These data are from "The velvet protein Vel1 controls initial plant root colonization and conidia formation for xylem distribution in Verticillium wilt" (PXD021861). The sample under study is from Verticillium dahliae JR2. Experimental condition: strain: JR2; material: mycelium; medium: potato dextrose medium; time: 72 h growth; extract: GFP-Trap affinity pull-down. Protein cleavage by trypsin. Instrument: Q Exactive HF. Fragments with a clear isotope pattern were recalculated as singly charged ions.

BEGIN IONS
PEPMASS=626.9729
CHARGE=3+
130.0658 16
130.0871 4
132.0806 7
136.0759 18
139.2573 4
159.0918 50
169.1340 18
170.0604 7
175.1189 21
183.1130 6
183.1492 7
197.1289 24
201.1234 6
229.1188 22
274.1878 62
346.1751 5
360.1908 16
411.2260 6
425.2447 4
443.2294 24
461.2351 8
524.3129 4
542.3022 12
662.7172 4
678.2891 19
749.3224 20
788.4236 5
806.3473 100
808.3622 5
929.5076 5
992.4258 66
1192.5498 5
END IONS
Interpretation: LDVPVYTVWGAC(cam)EDVR (0.99)
Modified residues: carbamidomethylation on C12
Monoisotopic mass: 1877.8982 Da
Precursor mass error: -0.7 ppm
Explained intensity: 81%
Source protein: DUF2433 domain-containing protein (BJF96_g2724, A0AA44WQA3)
Organism: Verticillium dahliae
Observed mass: 1877.897 Da
Residues whose order the peaks leave open: L1-D2, V3-P4, C12-D14
Ion assignments: 175.1189 = y1 | 274.1878 = y2 | 678.2891 = y5 | 749.3224 = y6 | 806.3473 = y7 | 992.4258 = y8 | 1192.5498 = y10 | 229.1188 = b2 | 425.2447 = b4 | 524.3129 = b5 | 788.4236 = b7 | 201.1234 = a2 | 169.1340 = internal VP-CO | 197.1289 = internal VP | 360.1908 = internal PVY | 411.2260 = internal DVPV | 136.0759 = imm Y | 159.0918 = imm W